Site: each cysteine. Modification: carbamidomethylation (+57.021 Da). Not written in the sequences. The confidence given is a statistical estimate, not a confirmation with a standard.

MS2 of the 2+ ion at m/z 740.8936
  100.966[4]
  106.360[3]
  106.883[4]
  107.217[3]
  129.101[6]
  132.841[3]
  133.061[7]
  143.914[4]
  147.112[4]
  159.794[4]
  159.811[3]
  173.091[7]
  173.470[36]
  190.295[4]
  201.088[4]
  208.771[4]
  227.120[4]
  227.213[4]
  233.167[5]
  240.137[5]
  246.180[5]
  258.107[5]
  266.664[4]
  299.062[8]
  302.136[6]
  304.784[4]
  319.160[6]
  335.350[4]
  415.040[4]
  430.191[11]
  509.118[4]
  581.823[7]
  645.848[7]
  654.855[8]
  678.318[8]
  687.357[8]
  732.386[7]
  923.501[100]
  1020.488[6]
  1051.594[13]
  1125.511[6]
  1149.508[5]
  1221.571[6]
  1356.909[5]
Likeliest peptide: TAEQKPAFSFGAVK (highly likely, 90%)
Calculated mass: 1479.7722 Da
Explained intensity: 52%
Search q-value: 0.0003
From protein: Nucleoporin Nup124 (nup124, B6K2T1)
Protein positions: 799-812
Measured neutral mass: 1479.773 Da
Peak labels: 923.501 = y9 | 1051.594 = y10 | 430.191 = b4 | 654.855 = y12^2 | 173.091 = b2 | 581.823 = y11-17^2 | 645.848 = y12-18^2 | 732.386 = parent-17^2 | 302.136 = b3 | 129.101 = y1-18 | 258.107 = int EQ | 246.180 = y2 | 147.112 = y1 | 201.088 = int AE

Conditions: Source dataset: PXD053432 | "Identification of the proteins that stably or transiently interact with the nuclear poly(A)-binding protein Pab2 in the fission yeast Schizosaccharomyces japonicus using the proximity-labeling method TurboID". The sample derives from Schizosaccharomyces japonicus. Conditions of this sample: material: vegetative cells; genotype: Pab2-TurboID fusion; treatment: bait: Pab2-TurboID proximity labeling; extract: streptavidin enrichment of biotinylated proteins. The protease used was trypsin. Spectra from Orbitrap Fusion, fragmentation method HCD.